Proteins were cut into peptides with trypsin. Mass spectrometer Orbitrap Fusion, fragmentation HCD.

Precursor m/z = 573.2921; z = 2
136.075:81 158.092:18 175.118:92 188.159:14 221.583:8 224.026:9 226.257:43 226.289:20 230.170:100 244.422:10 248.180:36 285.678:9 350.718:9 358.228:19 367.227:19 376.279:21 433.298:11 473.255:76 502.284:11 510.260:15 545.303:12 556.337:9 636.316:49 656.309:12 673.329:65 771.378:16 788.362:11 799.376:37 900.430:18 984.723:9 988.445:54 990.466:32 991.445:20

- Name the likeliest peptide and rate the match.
  #1 [TMT6plex]-QDYYTAR (99%)

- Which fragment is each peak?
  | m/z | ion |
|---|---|
| 136.075 | Imm-Y |
| 158.092 | y_1-NH3 |
| 175.118 | y_1 |
| 230.170 | cleaved tag |
| 358.228 | b_1 |
| 473.255 | b_2 |
| 510.260 | y_4 |
| 636.316 | b_3 |
| 656.309 | y_5-NH3 |
| 673.329 | y_5 |
| 788.362 | y_6 |
| 799.376 | b_4 |
| 900.430 | b_5 |

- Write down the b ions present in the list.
  b1, b2, b3, b4 and b5.